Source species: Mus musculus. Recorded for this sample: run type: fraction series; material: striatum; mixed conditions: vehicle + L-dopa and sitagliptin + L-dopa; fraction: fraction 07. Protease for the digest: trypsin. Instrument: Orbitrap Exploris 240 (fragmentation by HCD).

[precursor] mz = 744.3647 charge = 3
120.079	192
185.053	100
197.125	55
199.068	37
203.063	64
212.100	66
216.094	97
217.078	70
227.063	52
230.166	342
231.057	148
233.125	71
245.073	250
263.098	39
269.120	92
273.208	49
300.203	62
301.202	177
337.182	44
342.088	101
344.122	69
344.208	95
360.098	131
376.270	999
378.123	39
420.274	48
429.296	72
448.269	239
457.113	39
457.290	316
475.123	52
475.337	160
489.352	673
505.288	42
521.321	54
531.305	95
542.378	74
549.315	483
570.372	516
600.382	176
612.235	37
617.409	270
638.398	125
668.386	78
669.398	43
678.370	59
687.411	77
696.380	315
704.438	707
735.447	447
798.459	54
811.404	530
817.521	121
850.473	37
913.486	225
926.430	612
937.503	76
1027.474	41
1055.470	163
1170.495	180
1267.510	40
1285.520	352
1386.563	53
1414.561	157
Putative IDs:
- [TMT6plex]-AFTFDDEDDELSQLK[TMT6plex] | confident, 99%
Modified residues: a TMT 6/10/11-plex tag on the N-terminus and a TMT 6/10/11-plex tag on K15; Chemical formula: C93[13C]8H153N19[15N]2O35; Precursor error: -14.5 ppm; Intensity explained: 74%; Bonds covered: 14 of 14; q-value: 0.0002; Protein's organism: Mus musculus; Order not shown by the fragments: none
Interpreted peaks: 376.270 [y1] | 489.352 [y2] | 617.409 [y3] | 704.438 [y4] | 817.521 [y5] | 301.202 [b1] | 448.269 [b2] | 549.315 [b3] | 696.380 [b4] | 811.404 [b5] | 926.430 [b6] | 1055.470 [b7] | 1170.495 [b8] | 1285.520 [b9] | 1414.561 [b10] | 600.382 [y3-17] | 687.411 [y4-17] | 344.208 [y4-17^2] | 678.370 [b4-18] | 1267.510 [b9-18] | 273.208 [a1] | 420.274 [a2] | 521.321 [a3] | 668.386 [a4] | 1027.474 [a7] | 1386.563 [a10] | 203.063 [DD-28 internal] | 216.094 [SQ internal] | 217.078 [DE-28 internal] | 227.063 [DE-18 internal] | 231.057 [DD internal] | 245.073 [DE internal] | 263.098 [FD internal] | 342.088 [DDE-18 internal] | 360.098 [DDE internal] | 378.123 [FDD internal] | 475.123 [DDED internal] | 120.079 [imm(F)] | 230.166 [whole tag]
Further peaks fit a co-eluting peptide: [TMT6plex]-NLIPMDPNGLSDPYVK[TMT6plex] (3+), giving 457.290 [b2] | 475.337 [y2] | 570.372 [b3] | 638.398 [y3] | 735.447 [y4] | 798.459 [b5] | 850.473 [y5] | 913.486 [b6] | 937.503 [y6]